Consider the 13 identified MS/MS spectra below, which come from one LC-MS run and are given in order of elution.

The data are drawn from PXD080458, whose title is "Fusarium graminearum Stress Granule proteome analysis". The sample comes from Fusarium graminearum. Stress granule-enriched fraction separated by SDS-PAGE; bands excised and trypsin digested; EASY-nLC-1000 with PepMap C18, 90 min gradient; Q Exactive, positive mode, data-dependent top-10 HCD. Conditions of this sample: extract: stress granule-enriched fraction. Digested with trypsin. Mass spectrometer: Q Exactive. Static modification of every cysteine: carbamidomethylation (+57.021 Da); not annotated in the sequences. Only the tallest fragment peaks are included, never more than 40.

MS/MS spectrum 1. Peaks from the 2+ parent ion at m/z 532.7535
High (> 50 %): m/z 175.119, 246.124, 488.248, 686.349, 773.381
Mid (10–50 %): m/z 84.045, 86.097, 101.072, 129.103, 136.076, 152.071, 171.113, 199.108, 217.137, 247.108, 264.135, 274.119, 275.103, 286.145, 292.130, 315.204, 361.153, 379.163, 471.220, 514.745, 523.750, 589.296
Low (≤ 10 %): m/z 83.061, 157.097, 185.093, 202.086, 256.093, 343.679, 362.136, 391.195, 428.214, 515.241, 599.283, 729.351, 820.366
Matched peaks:
y1	175.12
y3	391.20
y4	488.25
y5	589.30
y6	686.35
y6++	343.68
y7	773.38
b2	292.13
b3	379.16
y4-NH3	471.22
y5-H2O++	286.15
b2-H2O	274.12
b2-NH3	275.10
b3-H2O	361.15
b3-NH3	362.14
a1	101.07
a2	264.14
p-H2O++	523.75
int SP-CO	157.10
int PT-CO	171.11
int SP	185.09
int PT	199.11
immonium Q-NH3	84.05
immonium Y	136.08
Suggested sequence: QYSPTPTDR, 99%
Matched intensity: 75%; Bond coverage: 6 of 8; Protein: MICOS complex subunit (FUG_LOCUS477319, A0A2H3FHW5); Observed mass: 1063.492 Da

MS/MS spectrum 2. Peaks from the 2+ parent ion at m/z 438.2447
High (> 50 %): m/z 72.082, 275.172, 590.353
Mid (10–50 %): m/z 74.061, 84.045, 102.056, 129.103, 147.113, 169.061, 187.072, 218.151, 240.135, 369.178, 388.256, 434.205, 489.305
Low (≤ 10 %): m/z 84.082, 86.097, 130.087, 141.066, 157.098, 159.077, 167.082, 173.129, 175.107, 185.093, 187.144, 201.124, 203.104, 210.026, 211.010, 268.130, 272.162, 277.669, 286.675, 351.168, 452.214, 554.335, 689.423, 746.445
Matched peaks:
y1	147.11
y2	218.15
y3	275.17
y4	388.26
y5	489.31
y6	590.35
y7	689.42
y8	746.45
b2	187.07
y1-H2O	129.10
y1-NH3	130.09
y2-NH3	201.12
y6-H2O++	286.68
b2-H2O	169.06
b3-H2O	268.13
b4-H2O	369.18
a1	102.06
a2	159.08
int GV	157.10
int TT-CO	175.11
int TT-H2O	185.09
int TT	203.10
int TIG	272.16
immonium V	72.08
immonium T	74.06
immonium E-H2O	84.05
immonium K-NH3	84.08
immonium L/I	86.10
Suggested sequence: EGVTTIGAK, 99%
Matched intensity: 84%; Bond coverage: 8 of 8; Protein: Translocase of outer membrane 40 kDa subunit (FUG_LOCUS421448, A0A2H3HET7); Observed mass: 874.475 Da

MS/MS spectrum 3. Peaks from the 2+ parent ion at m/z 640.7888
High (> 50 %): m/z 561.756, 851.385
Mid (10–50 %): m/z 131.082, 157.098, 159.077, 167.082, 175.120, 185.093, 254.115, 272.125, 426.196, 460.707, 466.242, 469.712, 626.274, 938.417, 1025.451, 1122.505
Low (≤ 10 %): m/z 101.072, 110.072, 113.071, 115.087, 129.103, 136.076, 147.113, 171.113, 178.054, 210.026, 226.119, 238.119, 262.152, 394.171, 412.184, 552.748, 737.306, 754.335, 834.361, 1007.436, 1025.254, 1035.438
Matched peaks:
y1	175.12
y2	262.15
y4	466.24
y5	626.27
y6	754.34
y7	851.39
y7++	426.20
y8	938.42
y8++	469.71
y9	1025.45
y10	1122.51
y10++	561.76
b2	159.08
y6-NH3	737.31
y7-NH3	834.36
y8-H2O++	460.71
y9-H2O	1007.44
y10-H2O++	552.75
b3-H2O	238.12
b5-H2O	412.18
a2	131.08
int PS-CO	157.10
int PS-H2O	167.08
int PS	185.09
int PQ	226.12
int PSS-H2O	254.12
int PSS	272.13
immonium Q	101.07
Suggested sequence: GTPSSPQCGFSR, 99%
Matched intensity: 90%; Bond coverage: 9 of 11; Protein: Thioredoxin domain-containing protein (FUG_LOCUS580593, A0A2H3FU57); Observed mass: 1279.563 Da

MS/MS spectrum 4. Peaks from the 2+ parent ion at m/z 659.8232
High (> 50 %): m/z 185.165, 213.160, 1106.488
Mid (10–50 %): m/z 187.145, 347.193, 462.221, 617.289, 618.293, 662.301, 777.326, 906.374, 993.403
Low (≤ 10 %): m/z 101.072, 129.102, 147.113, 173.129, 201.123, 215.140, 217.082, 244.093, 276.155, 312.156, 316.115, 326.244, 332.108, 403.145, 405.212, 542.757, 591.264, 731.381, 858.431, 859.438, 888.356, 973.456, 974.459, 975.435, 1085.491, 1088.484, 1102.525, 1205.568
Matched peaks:
y1	147.11
y2	276.16
y3	347.19
y4	462.22
y5	591.26
y6	662.30
y7	777.33
y8	906.37
y9	993.40
y10	1106.49
b2	213.16
b3	326.24
y1-H2O	129.10
y8-H2O	888.36
y10-H2O	1088.48
a2	185.17
int LS-CO	173.13
int LS	201.12
int SE	217.08
int EDA	316.12
int SED	332.11
int SEDA	403.15
Suggested sequence: IVLSEDAEDAEK, 99%
Matched intensity: 78%; Bond coverage: 10 of 11; Observed mass: 1317.632 Da

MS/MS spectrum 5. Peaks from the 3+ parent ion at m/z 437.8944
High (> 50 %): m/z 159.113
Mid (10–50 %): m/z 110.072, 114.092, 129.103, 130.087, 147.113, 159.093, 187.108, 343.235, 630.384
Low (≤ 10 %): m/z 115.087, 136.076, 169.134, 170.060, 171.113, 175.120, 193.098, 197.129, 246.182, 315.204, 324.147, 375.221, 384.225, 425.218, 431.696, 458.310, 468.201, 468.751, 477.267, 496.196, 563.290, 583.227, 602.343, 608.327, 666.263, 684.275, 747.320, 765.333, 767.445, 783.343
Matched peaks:
y1	147.11
y2	246.18
y3	343.24
y6	630.38
y7	767.45
y7++	384.23
y8++	477.27
y10++	563.29
b2	187.11
y1-H2O	129.10
y1-NH3	130.09
y7-H2O++	375.22
y8-NH3++	468.75
a2	159.11
int VP-CO	169.13
int VP	197.13
int WH	324.15
int HSTV	425.22
int GDWH	496.20
immonium H	110.07
immonium W	159.09
Suggested sequence: SVGDWHSTVPVK, 99%
Matched intensity: 78%; Bond coverage: 7 of 11; Protein: 3'-phosphoadenylylsulfate reductase (FUG_LOCUS605, A0A4E9E4Z9); Observed mass: 1310.661 Da

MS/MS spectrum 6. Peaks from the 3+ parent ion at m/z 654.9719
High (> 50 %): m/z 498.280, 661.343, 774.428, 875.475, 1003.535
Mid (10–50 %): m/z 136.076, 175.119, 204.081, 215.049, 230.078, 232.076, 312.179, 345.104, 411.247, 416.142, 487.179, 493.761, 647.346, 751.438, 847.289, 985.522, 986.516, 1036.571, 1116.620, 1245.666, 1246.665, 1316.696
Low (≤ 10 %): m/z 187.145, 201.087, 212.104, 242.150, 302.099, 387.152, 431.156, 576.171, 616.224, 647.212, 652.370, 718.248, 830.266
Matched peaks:
y1	175.12
y2	312.18
y3	411.25
y4	498.28
y5	661.34
y6	774.43
y7	875.48
y8	1003.54
y9	1116.62
y10	1245.67
y11	1316.70
b2	232.08
b5	576.17
b6	647.21
b7	718.25
b8	847.29
y8-H2O	985.52
y8-NH3	986.52
y8-NH3++	493.76
b8-NH3	830.27
a2	204.08
int AE	201.09
int ND	230.08
int IQ	242.15
int DDA	302.10
int NDD	345.10
int DAAE	387.15
int NDDA	416.14
immonium Y	136.08
y10 13C	1246.67
Suggested sequence: ACNDDAAEIQTLYSVHR, 99%
Matched intensity: 86%; Bond coverage: 13 of 16; Protein: Cytochrome b561 domain-containing protein (FUG_LOCUS35118, A0A4E9D2Q4); Observed mass: 1961.894 Da

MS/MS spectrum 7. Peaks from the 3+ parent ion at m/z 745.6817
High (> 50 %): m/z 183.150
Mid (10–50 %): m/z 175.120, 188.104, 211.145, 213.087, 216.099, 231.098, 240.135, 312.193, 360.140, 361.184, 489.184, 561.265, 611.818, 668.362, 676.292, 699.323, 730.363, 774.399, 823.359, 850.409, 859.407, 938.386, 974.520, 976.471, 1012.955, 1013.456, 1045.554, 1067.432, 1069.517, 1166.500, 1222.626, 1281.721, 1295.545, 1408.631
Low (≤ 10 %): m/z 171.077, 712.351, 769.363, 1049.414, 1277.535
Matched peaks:
y7	850.41
y10	1222.63
y10++	611.82
y11++	668.36
y13++	774.40
b2	216.10
a2	188.10
Suggested sequence: NTEDNNPDIPFKFNAENQK, 90%
Matched intensity: 14%; Bond coverage: 5 of 18; Protein: NADH-ubiquinone oxidoreductase 24 kDa subunit, mitochondrial (FUG_LOCUS35063, A0A4U9EL48); Observed mass: 2234.023 Da

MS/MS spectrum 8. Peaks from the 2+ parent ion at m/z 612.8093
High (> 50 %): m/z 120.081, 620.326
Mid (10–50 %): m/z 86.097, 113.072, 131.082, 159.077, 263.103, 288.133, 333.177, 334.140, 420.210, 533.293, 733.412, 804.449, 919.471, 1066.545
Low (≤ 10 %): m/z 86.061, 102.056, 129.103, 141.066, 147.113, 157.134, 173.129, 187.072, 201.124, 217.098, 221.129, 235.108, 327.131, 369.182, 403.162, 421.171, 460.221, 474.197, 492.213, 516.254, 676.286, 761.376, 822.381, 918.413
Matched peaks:
y1	147.11
y3	333.18
y4	420.21
y5	533.29
y6	620.33
y7	733.41
y8	804.45
y9	919.47
y10	1066.55
b2	159.08
b4	421.17
b5	492.21
y1-H2O	129.10
b2-H2O	141.07
b3-H2O	288.13
b4-H2O	403.16
b5-H2O	474.20
a2	131.08
int IS-CO	173.13
int DA	187.07
int IS	201.12
int FD-CO	235.11
int FD	263.10
int FDA	334.14
immonium L/I	86.10
immonium E	102.06
immonium F	120.08
Suggested sequence: GTFDAISLSGEK, 99%
Matched intensity: 87%; Bond coverage: 9 of 11; Protein: Protein-lysine N-methyltransferase EFM4 (EFM4, A0A2H3HIR2); Observed mass: 1223.604 Da

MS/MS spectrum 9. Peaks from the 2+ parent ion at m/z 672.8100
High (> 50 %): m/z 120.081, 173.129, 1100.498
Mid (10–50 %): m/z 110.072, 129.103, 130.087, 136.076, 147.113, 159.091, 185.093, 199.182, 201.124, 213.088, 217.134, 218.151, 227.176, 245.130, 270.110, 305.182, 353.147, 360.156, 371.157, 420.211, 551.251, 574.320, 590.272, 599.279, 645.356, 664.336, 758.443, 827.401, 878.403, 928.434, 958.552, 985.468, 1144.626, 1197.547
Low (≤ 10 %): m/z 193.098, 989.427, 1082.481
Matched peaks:
y1	147.11
y2	218.15
y3	305.18
y4	420.21
y5	551.25
y6	664.34
y7	827.40
y9	985.47
y10	1100.50
y11	1197.55
y11++	599.28
b2	245.13
b3	360.16
y1-H2O	129.10
y1-NH3	130.09
y2-NH3	201.12
y10-H2O	1082.48
y11-H2O++	590.27
a2	217.13
int PD-CO	185.09
int PD	213.09
int PDG	270.11
int PDGT	371.16
immonium F	120.08
immonium Y	136.08
Suggested sequence: FPDGTYIMDSAK, 99%
Matched intensity: 72%; Bond coverage: 10 of 11; Protein: Uncharacterized protein (FUG_LOCUS541854, A0A2H3H9H9); Observed mass: 1343.605 Da

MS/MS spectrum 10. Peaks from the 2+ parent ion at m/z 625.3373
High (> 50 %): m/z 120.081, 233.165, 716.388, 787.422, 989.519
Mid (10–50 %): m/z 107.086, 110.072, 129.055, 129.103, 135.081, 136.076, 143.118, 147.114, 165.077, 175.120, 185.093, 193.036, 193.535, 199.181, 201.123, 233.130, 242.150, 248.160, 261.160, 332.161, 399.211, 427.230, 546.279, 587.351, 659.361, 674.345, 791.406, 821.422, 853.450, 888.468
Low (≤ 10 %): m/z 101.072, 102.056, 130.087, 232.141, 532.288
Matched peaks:
y1	175.12
y3	399.21
y4	546.28
y5	659.36
y6	716.39
y7	787.42
y8	888.47
y9	989.52
b2	261.16
a2	233.17
int AGL	242.15
immonium H	110.07
immonium F	120.08
Suggested sequence: LFTTAGLFSHR, 99%
Matched intensity: 60%; Bond coverage: 8 of 10; Observed mass: 1248.660 Da

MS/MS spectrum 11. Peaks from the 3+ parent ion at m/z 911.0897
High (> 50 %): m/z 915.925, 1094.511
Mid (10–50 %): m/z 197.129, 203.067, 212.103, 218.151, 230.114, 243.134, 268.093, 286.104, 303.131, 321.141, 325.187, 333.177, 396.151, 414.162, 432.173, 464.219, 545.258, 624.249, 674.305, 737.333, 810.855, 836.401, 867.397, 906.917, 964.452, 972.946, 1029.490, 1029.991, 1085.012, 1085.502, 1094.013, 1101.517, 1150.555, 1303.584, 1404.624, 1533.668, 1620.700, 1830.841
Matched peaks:
y2	218.15
y3	333.18
y4	464.22
y5	624.25
y6	737.33
y7	836.40
y8	964.45
y9	1101.52
y11	1303.58
y12	1404.62
y13	1533.67
y14	1620.70
y14++	810.86
y15++	867.40
y16	1830.84
y16++	915.93
y17++	972.95
y18++	1029.49
y19++	1094.01
y20++	1150.56
b2	203.07
b4	432.17
b5	545.26
b6	674.31
y16-H2O++	906.92
y19-H2O++	1085.01
y19-NH3++	1085.50
b3-H2O	286.10
b4-H2O	414.16
int NP	212.10
int TQ	230.11
int IE	243.13
int INP	325.19
y18++ 13C	1029.99
y19++ 13C	1094.51
Suggested sequence: DSTQIEINPLSETSDHQVLCMDAK, 99%
Matched intensity: 92%; Bond coverage: 19 of 23; Protein: Succinate--CoA ligase [ADP-forming] subunit beta, mitochondrial (FUG_LOCUS562353, A0A2H3HG16); Observed mass: 2730.247 Da

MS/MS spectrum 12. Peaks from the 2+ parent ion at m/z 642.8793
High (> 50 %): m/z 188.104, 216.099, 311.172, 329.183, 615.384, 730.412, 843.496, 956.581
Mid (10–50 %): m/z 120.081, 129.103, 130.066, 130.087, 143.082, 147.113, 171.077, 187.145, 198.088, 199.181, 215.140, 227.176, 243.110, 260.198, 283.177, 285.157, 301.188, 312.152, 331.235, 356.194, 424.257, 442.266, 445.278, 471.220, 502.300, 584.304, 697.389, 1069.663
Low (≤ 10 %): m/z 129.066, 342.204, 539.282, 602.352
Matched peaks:
y1	147.11
y2	260.20
y3	331.24
y4	445.28
y5	502.30
y6	615.38
y7	730.41
y8	843.50
y9	956.58
y10	1069.66
b2	216.10
b3	329.18
b4	442.27
y1-H2O	129.10
y1-NH3	130.09
b2-H2O	198.09
b3-H2O	311.17
b4-H2O	424.26
a2	188.10
a3	301.19
int TL-CO	187.15
int LL-CO	199.18
int TL	215.14
int LL	227.18
int GNA	243.11
int LGN	285.16
int LLD	342.20
int LGNA	356.19
Suggested sequence: NTLLLDLGNALK, 99%
Matched intensity: 83%; Bond coverage: 10 of 11; Observed mass: 1283.744 Da

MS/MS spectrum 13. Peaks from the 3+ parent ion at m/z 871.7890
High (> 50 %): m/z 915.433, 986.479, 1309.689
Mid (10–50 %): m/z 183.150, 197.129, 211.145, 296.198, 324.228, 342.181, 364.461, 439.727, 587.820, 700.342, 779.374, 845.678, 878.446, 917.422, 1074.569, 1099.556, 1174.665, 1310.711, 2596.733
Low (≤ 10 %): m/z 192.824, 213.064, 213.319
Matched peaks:
y6	700.34
y9	915.43
y10	986.48
y11	1099.56
y13	1309.69
b7	779.37
b8	878.45
b10	1074.57
int PL-CO	183.15
int VP	197.13
int PL	211.15
int VVP	296.20
int PLI	324.23
Suggested sequence: M(+15.99)FGLSQVVPVVMPLIAGSAGYAAYR, 90%
Matched intensity: 74%; Bond coverage: 8 of 24; Protein: Capsule polysaccharide biosynthesis protein (FUG_LOCUS35089, A0A4U9EI17); Observed mass: 2612.345 Da